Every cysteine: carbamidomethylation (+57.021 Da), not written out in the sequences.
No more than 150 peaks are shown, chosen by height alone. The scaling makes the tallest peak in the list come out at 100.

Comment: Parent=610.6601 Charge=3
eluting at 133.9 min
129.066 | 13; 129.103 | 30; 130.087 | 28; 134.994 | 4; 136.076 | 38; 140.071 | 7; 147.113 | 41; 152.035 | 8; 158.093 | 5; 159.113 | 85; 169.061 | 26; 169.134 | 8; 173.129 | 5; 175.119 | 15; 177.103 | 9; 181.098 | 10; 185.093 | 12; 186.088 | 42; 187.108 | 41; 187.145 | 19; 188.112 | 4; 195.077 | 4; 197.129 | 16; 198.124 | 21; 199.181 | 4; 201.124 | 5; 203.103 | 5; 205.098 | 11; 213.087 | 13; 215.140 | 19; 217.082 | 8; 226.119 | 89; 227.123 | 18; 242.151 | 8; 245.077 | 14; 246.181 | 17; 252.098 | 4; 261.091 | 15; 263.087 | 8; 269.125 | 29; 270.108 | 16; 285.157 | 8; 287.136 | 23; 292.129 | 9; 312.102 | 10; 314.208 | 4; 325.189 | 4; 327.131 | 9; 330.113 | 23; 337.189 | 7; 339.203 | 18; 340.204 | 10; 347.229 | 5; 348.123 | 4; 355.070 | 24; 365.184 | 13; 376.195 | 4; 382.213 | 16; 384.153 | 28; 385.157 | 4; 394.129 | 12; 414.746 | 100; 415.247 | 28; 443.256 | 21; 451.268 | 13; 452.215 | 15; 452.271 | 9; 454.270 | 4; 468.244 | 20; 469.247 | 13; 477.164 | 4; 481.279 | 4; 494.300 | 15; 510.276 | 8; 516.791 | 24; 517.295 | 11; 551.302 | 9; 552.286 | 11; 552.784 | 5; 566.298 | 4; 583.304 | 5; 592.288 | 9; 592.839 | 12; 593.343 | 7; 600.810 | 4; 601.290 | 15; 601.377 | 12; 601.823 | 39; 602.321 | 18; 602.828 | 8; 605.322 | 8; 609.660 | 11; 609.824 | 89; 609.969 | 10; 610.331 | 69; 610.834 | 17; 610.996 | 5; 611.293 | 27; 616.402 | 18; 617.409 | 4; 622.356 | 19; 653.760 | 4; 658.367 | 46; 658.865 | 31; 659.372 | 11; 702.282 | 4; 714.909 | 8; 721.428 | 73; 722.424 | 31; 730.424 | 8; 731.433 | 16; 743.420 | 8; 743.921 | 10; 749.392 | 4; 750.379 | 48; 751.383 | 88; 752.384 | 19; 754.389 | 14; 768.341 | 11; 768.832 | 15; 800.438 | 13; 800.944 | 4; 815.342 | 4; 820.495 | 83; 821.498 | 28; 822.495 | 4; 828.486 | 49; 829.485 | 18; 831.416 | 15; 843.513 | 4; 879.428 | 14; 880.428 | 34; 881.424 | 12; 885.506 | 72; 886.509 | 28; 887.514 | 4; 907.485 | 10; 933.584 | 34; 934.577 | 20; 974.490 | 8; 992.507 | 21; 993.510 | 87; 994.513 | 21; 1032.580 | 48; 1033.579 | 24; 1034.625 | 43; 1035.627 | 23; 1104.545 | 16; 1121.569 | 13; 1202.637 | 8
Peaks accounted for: y1-H2O (129.103), y1-NH3 (130.087), y1 (147.113), a2 (203.103), b2-H2O (213.087), b3-H2O (327.131), b4-H2O (384.153), b4-H2O M+1 (385.157), y9²⁺ (551.302), y5 (601.377), y10²⁺ (601.823), y10²⁺ M+1 (602.321), y10²⁺ M+2 (602.828), y11²⁺ (658.367), y11²⁺ M+1 (658.865), y11²⁺ M+2 (659.372), y12²⁺ (714.909), y6 (730.424), y13²⁺ (743.420), y13²⁺ M+1 (743.921), y14²⁺ (800.438), y14²⁺ M+1 (800.944), y7 (843.513), y10 (1202.637)
Match: ETNGLLTEELEGLQRK
Certainty: probable, 90%
Chemical formula: C77H132N22O29; Matched intensity: 13%; Source protein: Mitotic spindle assembly checkpoint protein MAD1 (Mad1l1, Q9WTX8); Residues: 274-289; Observed mass: 1828.958 Da; Stretches of unproven order: E1-T2, G12-R15

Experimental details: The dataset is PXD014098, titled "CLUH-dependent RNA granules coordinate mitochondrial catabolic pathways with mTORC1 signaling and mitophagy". The sample comes from Mus musculus. For digestion, trypsin was used. Precursors were fragmented using HCD; instrument: Q Exactive.